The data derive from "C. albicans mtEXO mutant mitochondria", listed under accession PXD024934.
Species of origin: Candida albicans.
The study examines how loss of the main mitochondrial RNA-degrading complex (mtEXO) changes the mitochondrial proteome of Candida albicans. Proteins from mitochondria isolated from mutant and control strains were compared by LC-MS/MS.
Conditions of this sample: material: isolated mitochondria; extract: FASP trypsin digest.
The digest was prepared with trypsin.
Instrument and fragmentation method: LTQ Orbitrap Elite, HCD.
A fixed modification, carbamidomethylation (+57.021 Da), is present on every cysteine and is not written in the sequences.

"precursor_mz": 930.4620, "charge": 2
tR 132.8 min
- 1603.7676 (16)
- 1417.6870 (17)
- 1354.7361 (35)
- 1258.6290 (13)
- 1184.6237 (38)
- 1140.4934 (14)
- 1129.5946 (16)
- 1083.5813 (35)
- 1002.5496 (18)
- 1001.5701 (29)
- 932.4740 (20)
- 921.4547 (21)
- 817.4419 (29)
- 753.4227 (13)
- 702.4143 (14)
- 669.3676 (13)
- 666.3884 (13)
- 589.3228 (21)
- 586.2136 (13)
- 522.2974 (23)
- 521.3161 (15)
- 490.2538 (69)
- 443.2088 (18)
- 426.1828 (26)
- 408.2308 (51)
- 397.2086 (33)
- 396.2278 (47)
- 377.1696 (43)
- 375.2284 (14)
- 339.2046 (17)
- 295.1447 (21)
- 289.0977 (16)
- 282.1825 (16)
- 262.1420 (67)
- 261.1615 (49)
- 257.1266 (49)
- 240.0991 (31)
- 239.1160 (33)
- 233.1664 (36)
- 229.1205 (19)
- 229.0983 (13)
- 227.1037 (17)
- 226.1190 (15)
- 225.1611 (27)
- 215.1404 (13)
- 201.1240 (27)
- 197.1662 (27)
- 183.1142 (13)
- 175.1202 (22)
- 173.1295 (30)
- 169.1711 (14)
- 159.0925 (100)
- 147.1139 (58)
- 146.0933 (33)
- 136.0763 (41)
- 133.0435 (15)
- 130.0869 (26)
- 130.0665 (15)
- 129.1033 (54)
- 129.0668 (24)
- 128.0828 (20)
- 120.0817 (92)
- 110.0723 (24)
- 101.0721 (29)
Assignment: QQWCQQALDLVLDDK (prob. 0.90)
Mods: only the fixed ones
Elemental formula: C80H126N22O27S
Calculated mass: 1858.8883 Da
Precursor mass error: +11.3 ppm
Intensity explained: 48%
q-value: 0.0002
Species: Candida albicans
Measured neutral mass: 1858.909 Da
Stretches of unproven order: C4-Q5, A7-L8
Fragment annotation: 147.1139 y1 | 262.1420 y2 | 377.1696 y3 | 490.2538 y4 | 589.3228 y5 | 702.4143 y6 | 817.4419 y7 | 1001.5701 y9 | 1129.5946 y10 | 1417.6870 y12 | 1603.7676 y13 | 257.1266 b2 | 443.2088 b3 | 129.1033 y1-H2O | 130.0869 y1-NH3 | 239.1160 b2-H2O | 240.0991 b2-NH3 | 426.1828 b3-NH3 | 586.2136 b4-NH3 | 1140.4934 b9-H2O | 101.0721 a1 | 921.4547 prec-H2O++ | 201.1240 int LD-CO | 229.1205 int LD | 289.0977 int CQ | 133.0435 immonium C(cam) | 159.0925 immonium W